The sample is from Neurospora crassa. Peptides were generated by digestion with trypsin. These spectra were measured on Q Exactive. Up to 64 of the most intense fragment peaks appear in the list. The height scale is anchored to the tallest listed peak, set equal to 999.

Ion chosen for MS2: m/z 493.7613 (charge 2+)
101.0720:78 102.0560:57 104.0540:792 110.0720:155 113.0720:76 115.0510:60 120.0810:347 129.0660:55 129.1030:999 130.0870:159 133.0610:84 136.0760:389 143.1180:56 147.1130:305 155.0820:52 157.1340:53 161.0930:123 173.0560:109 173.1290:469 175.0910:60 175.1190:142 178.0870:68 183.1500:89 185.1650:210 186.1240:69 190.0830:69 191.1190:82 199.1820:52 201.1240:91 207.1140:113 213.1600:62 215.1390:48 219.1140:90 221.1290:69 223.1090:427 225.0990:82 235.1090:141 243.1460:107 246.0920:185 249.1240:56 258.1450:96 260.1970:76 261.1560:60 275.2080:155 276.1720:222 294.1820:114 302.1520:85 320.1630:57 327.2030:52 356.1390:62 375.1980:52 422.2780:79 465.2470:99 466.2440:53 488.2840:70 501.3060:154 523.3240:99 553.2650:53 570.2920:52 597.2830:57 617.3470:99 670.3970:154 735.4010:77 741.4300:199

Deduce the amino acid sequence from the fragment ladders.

The precursor's neutral mass is 985.508 Da, given m/z 493.7613 and charge 2+.

Reading the y ions from the C-terminus, with water plus a proton (19.018) as the start:
y1 147.1130: +128.0952 = K
y2 275.2080: +128.0950 = K
y3 422.2780: +147.0700 = F
y4 523.3240: +101.0460 = T
y5 670.3970: +147.0730 = F
y6 741.4300: +71.0330 = A
What is left from the last y ion to MH+: 245.09 = possibly M + N

b-ion ladder, read starting at the N-terminus, from a single proton (1.007):
b(n) 115.0510: +114.0437 = possibly N, or G + G
b(n) 246.0920: +131.0410 = M

From these steps alone: [gap 114.0437]MAFTFKK.

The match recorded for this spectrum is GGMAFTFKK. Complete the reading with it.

GG accounts for the 114.0437 gap (calc. 114.043).
Peptide mass: 985.506 Da (calculated).

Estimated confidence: almost certain
Fragment ions: immonium M (104.0540); b2 (115.0510); immonium F (120.0810); y1-H2O (129.1030); y1-NH3 (130.0870); y1 (147.1130); b3 (246.0920); y2 (275.2080); AFT-H2O internal (302.1520); AFT internal (320.1630); y3 (422.2780); y8^2 (465.2470); y4 (523.3240); y5 (670.3970); y6 (741.4300)